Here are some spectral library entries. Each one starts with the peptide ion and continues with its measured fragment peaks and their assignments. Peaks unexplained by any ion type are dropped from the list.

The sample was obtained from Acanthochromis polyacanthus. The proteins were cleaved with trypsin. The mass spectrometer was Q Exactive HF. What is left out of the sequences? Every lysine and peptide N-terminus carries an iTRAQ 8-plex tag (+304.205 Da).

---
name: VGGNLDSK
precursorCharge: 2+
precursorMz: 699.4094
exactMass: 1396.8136
peak_mz: [305.210, 404.279, 451.316, 461.300, 518.326, 538.347, 632.363, 653.374, 745.452, 860.479, 947.508, 994.544]
relInt: [596, 999, 340, 204, 97, 664, 254, 145, 129, 354, 115, 416]
assignment: ["intact tag", "b1", "y1", "b2", "b3", "y2", "b4", "y3", "b5", "b6", "b7", "y7"]
ID confidence: very strong

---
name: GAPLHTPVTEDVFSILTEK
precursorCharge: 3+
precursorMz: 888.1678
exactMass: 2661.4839
peak_mz: [110.072, 169.133, 197.129, 239.114, 280.165, 298.177, 305.211, 346.124, 362.232, 390.735, 405.273, 433.269, 441.259, 451.316, 542.244, 580.362, 615.413, 641.314, 643.403, 681.406, 702.875, 711.878, 752.469, 761.411, 780.468, 794.490, 863.495, 869.454, 881.511, 907.565, 994.608, 1141.674]
relInt: [801, 290, 229, 119, 143, 196, 389, 255, 225, 129, 186, 704, 166, 879, 463, 460, 150, 120, 615, 999, 128, 359, 107, 153, 505, 783, 166, 162, 552, 213, 290, 360]
assignment: ["imm(H)", "int PV-CO", "int PV", "int HT", "int TPV-H2O", "int TPV", "intact tag", "int TED", "b1", "b5++", "a2", "b2", "b6++", "y1", "int PVTED", "y2", "a4", "int PVTEDV", "b4", "y3", "b11-H2O++", "b11++", "a5", "b12++", "b5", "y4", "b6-H2O", "b14-H2O++", "b6", "y5", "y6", "y7"]
ID confidence: very strong

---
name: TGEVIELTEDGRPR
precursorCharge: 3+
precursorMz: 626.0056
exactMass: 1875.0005
peak_mz: [102.055, 112.087, 158.093, 175.119, 272.171, 305.209, 406.260, 463.284, 468.270, 485.295, 592.324, 663.398, 691.389, 711.359, 804.474, 812.403, 813.394, 830.404, 933.507, 943.493, 1055.514]
relInt: [749, 306, 114, 880, 738, 592, 317, 126, 155, 551, 999, 122, 992, 119, 350, 99, 165, 140, 432, 107, 113]
assignment: ["imm(E)", "imm(R-NH3)", "y1-NH3", "y1", "y2", "intact tag", "b1", "b2", "y4-NH3", "y4", "b3", "a4", "b4", "y6-H2O", "b5", "y7-H2O", "y7-NH3", "y7", "b6", "y8", "y9-NH3"]
ID confidence: very strong